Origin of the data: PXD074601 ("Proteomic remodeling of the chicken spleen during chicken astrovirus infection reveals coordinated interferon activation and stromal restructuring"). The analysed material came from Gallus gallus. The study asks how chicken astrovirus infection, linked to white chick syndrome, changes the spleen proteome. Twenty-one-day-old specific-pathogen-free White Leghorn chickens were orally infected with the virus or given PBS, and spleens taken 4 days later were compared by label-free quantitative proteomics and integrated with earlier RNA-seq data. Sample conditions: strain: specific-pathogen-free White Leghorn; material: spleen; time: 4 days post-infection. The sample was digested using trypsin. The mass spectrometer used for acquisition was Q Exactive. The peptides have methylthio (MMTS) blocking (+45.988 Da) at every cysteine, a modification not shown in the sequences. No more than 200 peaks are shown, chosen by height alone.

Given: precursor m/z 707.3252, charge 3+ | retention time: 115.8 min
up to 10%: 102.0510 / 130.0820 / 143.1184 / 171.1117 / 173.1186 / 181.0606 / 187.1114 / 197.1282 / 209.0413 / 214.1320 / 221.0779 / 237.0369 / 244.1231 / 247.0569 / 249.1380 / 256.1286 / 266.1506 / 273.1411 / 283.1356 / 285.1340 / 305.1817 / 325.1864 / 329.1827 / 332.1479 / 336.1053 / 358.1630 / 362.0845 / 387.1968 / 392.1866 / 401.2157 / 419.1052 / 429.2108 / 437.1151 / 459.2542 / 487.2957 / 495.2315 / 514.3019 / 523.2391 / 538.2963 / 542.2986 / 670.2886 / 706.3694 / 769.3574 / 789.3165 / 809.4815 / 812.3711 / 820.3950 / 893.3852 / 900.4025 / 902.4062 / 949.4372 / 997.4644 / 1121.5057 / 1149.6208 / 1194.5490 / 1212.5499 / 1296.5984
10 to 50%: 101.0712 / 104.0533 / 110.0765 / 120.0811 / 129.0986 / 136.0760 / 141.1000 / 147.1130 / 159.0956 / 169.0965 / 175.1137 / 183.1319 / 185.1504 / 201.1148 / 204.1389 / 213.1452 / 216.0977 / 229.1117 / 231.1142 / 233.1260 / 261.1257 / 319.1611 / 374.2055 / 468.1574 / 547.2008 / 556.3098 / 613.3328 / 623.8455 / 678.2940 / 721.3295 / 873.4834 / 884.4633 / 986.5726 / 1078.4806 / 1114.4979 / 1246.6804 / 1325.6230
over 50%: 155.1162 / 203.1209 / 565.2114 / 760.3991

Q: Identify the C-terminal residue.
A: Residue: lysine (K).

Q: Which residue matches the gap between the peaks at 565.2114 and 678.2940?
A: Observed difference: 113.0826. Matching residue: leucine or isoleucine (L/I). Residue mass: 113.0841.

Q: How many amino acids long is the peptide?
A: Peptide length = 19 residues.

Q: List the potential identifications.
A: VMAEANHFVDLSQIPCN[+0.9840]GK, very high, 98%

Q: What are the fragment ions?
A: y5 = 565.2114; a2 = 203.1209; y3 = 319.1611; b2 = 231.1142; F immonium = 120.0811; b10 = 1114.4979; y1 = 147.1130; M immonium = 104.0533; y4 = 468.1574; Q immonium = 101.0712; y6 = 678.2940; internal PCN[+0.9840] = 362.0845; y8 = 893.3852; b8 = 900.4025; b12-18 = 1296.5984; internal PCN[+0.9840]G = 419.1052; y10 = 1121.5057; internal LSQ = 329.1827

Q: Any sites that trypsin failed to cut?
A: Count: 0.